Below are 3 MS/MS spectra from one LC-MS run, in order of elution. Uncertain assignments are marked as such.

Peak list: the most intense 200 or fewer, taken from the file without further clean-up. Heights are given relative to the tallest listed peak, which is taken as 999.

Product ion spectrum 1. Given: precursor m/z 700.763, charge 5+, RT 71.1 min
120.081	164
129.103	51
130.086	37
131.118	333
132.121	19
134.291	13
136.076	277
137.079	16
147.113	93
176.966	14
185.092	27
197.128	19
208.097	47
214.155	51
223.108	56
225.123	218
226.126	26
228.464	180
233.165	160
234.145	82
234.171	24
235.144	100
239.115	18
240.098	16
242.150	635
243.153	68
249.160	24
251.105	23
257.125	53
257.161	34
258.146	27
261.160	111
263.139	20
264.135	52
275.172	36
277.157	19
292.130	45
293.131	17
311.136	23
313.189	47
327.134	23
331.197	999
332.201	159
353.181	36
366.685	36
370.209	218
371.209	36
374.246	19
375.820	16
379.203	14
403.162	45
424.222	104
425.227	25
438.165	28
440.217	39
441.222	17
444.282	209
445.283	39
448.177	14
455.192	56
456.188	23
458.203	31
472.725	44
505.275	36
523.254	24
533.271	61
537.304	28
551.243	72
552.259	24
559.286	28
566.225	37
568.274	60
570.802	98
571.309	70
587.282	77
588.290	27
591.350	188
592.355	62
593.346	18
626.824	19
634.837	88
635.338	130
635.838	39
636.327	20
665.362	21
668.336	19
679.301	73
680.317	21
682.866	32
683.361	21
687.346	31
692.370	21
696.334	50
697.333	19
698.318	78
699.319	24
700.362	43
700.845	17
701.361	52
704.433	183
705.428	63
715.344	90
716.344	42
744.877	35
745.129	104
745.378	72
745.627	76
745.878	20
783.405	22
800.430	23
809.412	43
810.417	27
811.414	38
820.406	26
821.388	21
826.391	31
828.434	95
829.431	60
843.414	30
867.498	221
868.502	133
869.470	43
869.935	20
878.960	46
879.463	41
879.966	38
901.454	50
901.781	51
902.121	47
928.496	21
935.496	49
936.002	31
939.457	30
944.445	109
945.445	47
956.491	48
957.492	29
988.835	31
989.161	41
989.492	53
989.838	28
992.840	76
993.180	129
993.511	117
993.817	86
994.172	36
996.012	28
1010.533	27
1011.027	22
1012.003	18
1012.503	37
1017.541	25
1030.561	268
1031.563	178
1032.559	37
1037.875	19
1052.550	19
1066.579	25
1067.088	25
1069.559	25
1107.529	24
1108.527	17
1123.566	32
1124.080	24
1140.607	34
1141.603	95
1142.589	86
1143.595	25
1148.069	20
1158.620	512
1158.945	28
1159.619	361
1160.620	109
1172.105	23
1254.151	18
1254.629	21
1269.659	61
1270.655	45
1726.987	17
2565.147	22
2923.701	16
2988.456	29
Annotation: 136.076 (immonium Y), 120.081 (immonium F), 233.165 (a2), 993.180 (y25+++ M+1), 993.511 (y25+++ M+2), 261.160 (b2), 944.445 (y8), 424.222 (b3), 147.113 (y1), 715.344 (y6-NH3), 992.840 (y25+++), 1269.659 (b21-NH3++), 129.103 (y1-H2O), 945.445 (y8 M+1), 472.725 (y8++), 716.344 (y6-NH3 M+1), 130.086 (y1-NH3), 275.172 (y2), 366.685 (y6++), 505.275 (b4-H2O), 257.161 (y2-H2O), 258.146 (y2-NH3), 425.227 (b3 M+1), 1017.541 (b17-H2O++), 234.171 (a2 M+1), 137.079 (immonium Y M+1)
Hits:
* LFYVPQRPYMTLGTLRDQVIYPDGREDQK at M+1, 85%
Modifications: none
Intensity explained: 16%
Bonds covered: 7 of 28
Organism: Homo sapiens

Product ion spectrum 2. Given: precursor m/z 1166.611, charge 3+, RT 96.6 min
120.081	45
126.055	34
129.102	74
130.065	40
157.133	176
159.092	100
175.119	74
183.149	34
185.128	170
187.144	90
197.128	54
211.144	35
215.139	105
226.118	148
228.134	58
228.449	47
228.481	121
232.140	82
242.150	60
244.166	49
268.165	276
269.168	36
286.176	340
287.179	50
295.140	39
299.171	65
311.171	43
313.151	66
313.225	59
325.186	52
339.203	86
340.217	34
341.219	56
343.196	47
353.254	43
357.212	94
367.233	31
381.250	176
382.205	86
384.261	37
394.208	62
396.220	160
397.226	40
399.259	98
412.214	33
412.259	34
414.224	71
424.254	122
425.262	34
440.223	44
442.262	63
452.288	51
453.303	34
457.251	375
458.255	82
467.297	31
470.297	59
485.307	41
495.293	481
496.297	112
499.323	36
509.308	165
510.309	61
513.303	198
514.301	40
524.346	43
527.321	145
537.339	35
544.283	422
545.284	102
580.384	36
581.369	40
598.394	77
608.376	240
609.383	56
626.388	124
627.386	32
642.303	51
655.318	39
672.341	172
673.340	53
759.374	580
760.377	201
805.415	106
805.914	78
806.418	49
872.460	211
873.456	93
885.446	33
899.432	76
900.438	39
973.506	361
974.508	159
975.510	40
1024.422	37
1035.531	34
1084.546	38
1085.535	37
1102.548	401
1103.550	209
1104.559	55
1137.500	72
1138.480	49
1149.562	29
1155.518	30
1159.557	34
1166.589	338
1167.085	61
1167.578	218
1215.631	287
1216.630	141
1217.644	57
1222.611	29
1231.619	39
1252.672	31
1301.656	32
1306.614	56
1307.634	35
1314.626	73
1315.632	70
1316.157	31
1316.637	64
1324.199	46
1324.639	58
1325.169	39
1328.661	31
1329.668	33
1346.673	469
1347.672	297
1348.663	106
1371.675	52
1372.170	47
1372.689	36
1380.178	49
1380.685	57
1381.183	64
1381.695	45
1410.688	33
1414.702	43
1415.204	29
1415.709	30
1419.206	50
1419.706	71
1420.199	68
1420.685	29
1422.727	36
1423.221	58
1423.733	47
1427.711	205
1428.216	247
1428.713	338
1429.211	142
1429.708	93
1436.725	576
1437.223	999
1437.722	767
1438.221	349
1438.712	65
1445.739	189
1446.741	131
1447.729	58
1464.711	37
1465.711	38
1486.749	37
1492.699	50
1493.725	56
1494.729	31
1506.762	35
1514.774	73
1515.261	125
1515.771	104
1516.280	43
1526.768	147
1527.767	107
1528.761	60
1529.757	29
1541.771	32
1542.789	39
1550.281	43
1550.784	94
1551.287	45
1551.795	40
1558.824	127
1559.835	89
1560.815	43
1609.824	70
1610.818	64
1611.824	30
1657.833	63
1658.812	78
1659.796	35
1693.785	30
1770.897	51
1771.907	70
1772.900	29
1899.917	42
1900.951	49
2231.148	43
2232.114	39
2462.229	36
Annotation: none
Hits: unassigned

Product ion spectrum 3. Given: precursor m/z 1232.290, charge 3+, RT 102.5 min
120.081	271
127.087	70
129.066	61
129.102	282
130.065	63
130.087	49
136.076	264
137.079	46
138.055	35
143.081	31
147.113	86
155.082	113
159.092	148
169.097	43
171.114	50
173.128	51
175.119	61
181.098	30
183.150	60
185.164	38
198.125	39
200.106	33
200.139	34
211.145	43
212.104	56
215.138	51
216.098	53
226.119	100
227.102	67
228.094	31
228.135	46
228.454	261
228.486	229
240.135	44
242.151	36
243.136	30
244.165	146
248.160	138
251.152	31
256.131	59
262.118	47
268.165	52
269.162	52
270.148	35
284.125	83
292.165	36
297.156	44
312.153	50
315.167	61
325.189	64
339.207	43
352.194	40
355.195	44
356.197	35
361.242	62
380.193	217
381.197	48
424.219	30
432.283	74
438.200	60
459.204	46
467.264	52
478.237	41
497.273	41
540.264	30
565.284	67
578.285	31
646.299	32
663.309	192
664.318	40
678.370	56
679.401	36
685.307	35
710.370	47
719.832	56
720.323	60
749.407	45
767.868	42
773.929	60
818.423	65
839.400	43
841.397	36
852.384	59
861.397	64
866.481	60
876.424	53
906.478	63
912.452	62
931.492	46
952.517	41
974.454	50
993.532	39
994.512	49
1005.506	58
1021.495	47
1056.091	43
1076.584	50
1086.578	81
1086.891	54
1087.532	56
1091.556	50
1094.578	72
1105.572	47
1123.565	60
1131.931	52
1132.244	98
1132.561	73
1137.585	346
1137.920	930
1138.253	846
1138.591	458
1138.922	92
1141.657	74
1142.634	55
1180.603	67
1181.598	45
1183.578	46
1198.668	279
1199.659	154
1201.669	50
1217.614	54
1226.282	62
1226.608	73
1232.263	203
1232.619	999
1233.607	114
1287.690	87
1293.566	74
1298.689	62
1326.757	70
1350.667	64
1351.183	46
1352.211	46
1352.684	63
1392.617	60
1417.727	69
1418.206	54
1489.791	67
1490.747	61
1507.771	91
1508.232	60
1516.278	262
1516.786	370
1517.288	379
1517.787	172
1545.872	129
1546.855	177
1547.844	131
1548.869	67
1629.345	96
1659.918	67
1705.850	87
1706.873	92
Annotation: 1137.920 (y32+++ M+1), 1138.253 (y32+++ M+2), 1138.591 (y32+++ M+3), 1517.288 (y28++ M+2), 1516.786 (y28++ M+1), 1137.585 (y32+++), 129.102 (y1-H2O), 1198.668 (y11), 136.076 (immonium Y), 1516.278 (y28++), 380.193 (int PGPQ), 663.309 (b7), 1546.855 (y14), 1517.787 (y28++ M+3), 248.160 (y2), 155.082 (b2), 1507.771 (y28-NH3++), 1705.850 (y32++), 147.113 (y1), 284.125 (b3), 1086.578 (y20-NH3++), 1141.657 (y10), 432.283 (y4), 1293.566 (b13), 1226.608 (p-NH3+++ M+1), 1326.757 (y12), 127.087 (a2), 1659.918 (y15), 1180.603 (y33+++), 818.423 (y7), 861.397 (b9), 1226.282 (p-NH3+++), 361.242 (y3), 1392.617 (b14), 773.929 (y14++), 438.200 (b5), 256.131 (a3), 1142.634 (y21-H2O++), 268.165 (int GPL), 974.454 (b10-H2O), 130.087 (y1-NH3), 381.197 (int PGPQ M+1), 710.370 (int PLLEEQ), 931.492 (y8), 137.079 (immonium Y M+1), 664.318 (b7 M+1), 242.151 (int ALG), 424.219 (int PQPT)
Hits:
* GPEPGPQPTMEGDVLDTLEALGYKGPLLEEQALTK at M+1, 99%
Modifications: none
Intensity explained: 49%
Bonds covered: 18 of 34
Organism: Homo sapiens

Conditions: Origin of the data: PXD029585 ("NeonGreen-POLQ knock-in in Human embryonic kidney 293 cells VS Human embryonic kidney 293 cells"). Organism(s): Homo sapiens. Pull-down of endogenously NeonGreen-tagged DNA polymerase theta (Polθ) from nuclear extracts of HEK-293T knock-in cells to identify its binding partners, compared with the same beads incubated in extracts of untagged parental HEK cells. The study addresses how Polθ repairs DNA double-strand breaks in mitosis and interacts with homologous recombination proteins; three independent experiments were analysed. Conditions of this sample: strain: HEK-293T; material: nuclear extract; extract: mNeonGreen-Trap immunoprecipitation. Proteins were proteolysed with trypsin. Which instrument and fragmentation? Orbitrap Exploris 480 and HCD.